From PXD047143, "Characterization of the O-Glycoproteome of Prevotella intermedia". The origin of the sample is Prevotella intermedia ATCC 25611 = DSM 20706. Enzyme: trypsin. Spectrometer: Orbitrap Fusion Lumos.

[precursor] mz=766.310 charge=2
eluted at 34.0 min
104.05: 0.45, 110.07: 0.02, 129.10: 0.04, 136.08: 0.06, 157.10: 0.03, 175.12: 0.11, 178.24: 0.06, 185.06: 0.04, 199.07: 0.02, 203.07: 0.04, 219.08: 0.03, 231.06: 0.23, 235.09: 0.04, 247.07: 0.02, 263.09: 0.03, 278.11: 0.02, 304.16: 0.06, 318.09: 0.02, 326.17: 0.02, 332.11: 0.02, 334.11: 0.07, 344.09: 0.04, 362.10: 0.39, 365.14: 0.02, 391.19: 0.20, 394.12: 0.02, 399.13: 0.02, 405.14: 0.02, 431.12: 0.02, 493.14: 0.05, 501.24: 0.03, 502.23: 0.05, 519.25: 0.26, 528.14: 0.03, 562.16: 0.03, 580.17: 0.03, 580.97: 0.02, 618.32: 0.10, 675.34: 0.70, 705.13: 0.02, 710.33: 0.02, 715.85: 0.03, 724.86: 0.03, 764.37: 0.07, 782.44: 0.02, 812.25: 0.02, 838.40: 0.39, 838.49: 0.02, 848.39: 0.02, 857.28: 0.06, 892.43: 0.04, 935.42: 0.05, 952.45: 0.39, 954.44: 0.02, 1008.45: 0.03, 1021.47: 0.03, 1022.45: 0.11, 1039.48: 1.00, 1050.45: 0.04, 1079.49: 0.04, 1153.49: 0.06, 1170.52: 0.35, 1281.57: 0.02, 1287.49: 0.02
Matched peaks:
175.12: y1+
304.16: y2+
391.19: y3+
519.25: y4+
618.32: y5+
675.34: y6+
838.40: y7+
952.45: y8+
1039.48: y9+
1170.52: y10+
231.06: b2+
362.10: b3+
493.14: b4+
580.17: b5+
857.28: b7+
501.24: y4-H2O+
502.23: y4-NH3+
935.42: y8-NH3+
1021.47: y9-H2O+
1022.45: y9-NH3+
1153.49: y10-NH3+
344.09: b3-H2O+
562.16: b5-H2O+
203.07: a2+
334.11: a3+
129.10: internal GV-CO
157.10: internal GV
219.08: internal MS
235.09: internal MM-CO
247.07: internal DM
263.09: internal MM
278.11: internal NY
365.14: internal SNY
104.05: imm(M)
136.08: imm(Y)
Candidates:
* DDMMSNYGVQSER: 99%
Modifications: none | Molecular formula: C60H94N18O25S2 | Theoretical neutral mass: 1530.6079 Da | Share of listed intensity explained: 88% | Cleavages seen: 11 of 12 | Protein match: Protein translocase subunit SecA (secA, A0A0T7APW0) | Taxon: Prevotella intermedia | Residues whose order the peaks leave open: none